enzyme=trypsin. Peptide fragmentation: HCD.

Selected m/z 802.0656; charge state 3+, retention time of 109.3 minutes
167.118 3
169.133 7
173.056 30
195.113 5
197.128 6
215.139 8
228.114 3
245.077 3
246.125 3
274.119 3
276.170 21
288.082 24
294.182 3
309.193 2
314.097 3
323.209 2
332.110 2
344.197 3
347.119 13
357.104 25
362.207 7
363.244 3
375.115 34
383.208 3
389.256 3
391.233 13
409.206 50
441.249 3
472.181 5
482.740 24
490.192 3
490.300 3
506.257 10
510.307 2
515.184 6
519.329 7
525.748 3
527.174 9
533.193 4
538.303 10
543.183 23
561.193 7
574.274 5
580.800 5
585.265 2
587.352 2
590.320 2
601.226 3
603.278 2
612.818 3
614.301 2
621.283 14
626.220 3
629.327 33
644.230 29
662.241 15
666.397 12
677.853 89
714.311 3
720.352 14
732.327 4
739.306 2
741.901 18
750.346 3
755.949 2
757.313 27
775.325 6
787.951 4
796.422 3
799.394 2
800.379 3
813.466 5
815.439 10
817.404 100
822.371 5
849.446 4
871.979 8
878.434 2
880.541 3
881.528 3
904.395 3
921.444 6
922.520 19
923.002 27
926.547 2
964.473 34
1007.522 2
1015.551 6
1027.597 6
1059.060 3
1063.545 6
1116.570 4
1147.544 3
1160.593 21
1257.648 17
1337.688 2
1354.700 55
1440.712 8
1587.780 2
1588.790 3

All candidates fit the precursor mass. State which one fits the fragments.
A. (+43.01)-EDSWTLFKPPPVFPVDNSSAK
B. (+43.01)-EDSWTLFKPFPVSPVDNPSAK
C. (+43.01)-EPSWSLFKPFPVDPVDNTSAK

Result: A, (+43.01)-EDSWTLFKPPPVFPVDNSSAK. Matched ions (b and y): 30 for A, 19 for B and 2 for C.

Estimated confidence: high, 99%
Labelled peaks: y8 (817.404); y13^2 (677.853); y13 (1354.700); y8^2 (409.206); b3 (375.115); y9 (964.473); y12^2 (629.327); b1 (173.056); b5-H2O (644.230); b6-H2O (757.313); b3-H2O (357.104); b2 (288.082); y9^2 (482.740); b4-H2O (543.183); internal FK (276.170); y11 (1160.593); y14^2 (741.901); y12 (1257.648); b5 (662.241); y6 (621.283); y7 (720.352); a3 (347.119); internal PPPV (391.233); y15^2 (815.439); internal PPPVF (538.303); y5 (506.257); internal TL (215.139); b12 (1440.712); y16^2 (871.979); b4 (561.193); internal PV-CO (169.133); internal TLF (362.207); y10 (1063.545); b6 (775.325); internal PV (197.128); y11^2 (580.800); internal PP (195.113); b9^2 (574.274); y20^2 (1116.570); y8-NH3 (800.379); b8^2 (525.748); internal SW (274.119); internal TLFK (490.300); b13+i (1588.790); y19^2 (1059.060); b9 (1147.544); internal PPV (294.182); internal PP-CO (167.118); internal SW-CO (246.125); internal PPVF (441.249); internal LFK (389.256); internal DSWT (490.192); internal PVF (344.197); b13 (1587.780); y8-H2O (799.394); y6-H2O (603.278); internal KPP (323.209)